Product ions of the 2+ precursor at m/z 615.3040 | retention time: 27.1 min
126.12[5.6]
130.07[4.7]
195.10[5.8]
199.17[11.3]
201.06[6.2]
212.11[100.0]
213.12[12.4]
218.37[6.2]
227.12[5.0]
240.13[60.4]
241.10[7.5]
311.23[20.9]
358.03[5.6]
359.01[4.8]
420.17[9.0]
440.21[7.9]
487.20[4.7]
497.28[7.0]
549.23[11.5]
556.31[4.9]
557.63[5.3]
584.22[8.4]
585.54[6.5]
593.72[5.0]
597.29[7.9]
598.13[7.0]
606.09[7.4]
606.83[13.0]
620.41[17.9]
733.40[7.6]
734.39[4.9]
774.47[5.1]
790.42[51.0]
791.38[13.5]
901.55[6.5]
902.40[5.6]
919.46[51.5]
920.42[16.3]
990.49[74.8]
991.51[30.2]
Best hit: APAAEEKQEEK (speculative, 35%)
Interpreted peaks:
126.12[5.6] ?
130.07[4.7] y1-NH3
195.10[5.8] ?
199.17[11.3] ?
201.06[6.2] ?
212.11[100.0] a3
213.12[12.4] ?
218.37[6.2] ?
227.12[5.0] ?
240.13[60.4] b3
241.10[7.5] ?
311.23[20.9] b4
358.03[5.6] ?
359.01[4.8] ?
420.17[9.0] ?
440.21[7.9] b5
487.20[4.7] ?
497.28[7.0] ?
549.23[11.5] ?
556.31[4.9] ?
557.63[5.3] ?
584.22[8.4] ?
585.54[6.5] ?
593.72[5.0] ?
597.29[7.9] ?
598.13[7.0] ?
606.09[7.4] ?
606.83[13.0] ?
620.41[17.9] ?
733.40[7.6] ?
734.39[4.9] ?
774.47[5.1] ?
790.42[51.0] y6
791.38[13.5] y6 M+1
901.55[6.5] y7-H2O
902.40[5.6] ?
919.46[51.5] y7
920.42[16.3] y7 M+1
990.49[74.8] y8
991.51[30.2] y8 M+1

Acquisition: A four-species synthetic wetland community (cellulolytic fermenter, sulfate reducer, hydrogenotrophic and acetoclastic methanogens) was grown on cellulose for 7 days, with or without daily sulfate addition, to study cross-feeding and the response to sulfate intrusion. Peptides were produced with trypsin as the protease. Note that the data were acquired on LTQ Orbitrap Elite with HCD fragmentation. Fragment tolerance: 0.5 m/z.